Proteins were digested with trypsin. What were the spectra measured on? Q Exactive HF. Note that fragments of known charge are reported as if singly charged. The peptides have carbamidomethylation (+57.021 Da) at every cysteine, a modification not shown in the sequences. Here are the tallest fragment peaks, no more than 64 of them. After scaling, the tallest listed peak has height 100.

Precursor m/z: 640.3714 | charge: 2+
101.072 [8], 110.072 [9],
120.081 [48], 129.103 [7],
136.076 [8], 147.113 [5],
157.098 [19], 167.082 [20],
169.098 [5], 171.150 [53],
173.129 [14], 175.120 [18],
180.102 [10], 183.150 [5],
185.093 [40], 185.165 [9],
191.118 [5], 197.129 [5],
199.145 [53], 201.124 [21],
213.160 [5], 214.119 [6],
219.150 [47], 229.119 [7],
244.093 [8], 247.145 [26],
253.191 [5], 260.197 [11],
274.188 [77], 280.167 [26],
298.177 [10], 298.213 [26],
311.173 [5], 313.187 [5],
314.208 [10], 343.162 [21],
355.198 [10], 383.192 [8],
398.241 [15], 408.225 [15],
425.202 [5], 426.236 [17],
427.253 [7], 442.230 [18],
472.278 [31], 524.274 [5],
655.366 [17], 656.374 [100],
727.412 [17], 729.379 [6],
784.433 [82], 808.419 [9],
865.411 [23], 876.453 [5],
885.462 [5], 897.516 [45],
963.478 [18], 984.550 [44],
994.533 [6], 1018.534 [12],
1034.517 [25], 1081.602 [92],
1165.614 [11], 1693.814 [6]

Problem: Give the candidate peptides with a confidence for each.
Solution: VVPSLGAPIGDVR [99%]

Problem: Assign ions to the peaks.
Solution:
157.098: internal-PS-CO
167.082: internal-PS-H2O
169.098: internal-AP
171.150: a2
173.129: internal-SL-CO
175.120: y1
185.093: internal-PS
197.129: internal-VP
199.145: b2
201.124: internal-SL
274.188: y2
280.167: internal-PSL-H2O
298.177: internal-PSL
355.198: internal-PSLG
383.192: internal-PIGD
426.236: internal-PSLGA
656.374: y6
727.412: y7
784.433: y8
897.516: y9
984.550: y10
1081.602: y11

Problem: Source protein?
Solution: Tyrocidine synthase 3 (tycC3, A0ABY3YY77), residues 1760 to 1772.

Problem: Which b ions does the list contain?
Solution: b2.

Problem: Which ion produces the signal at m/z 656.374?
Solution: The peak at m/z 656.374 comes from y6, that is, the last 6 residues (PIGDVR), charge 1+.

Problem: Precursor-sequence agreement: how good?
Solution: We calculate m/z 640.3721, so the error is -1.0 ppm.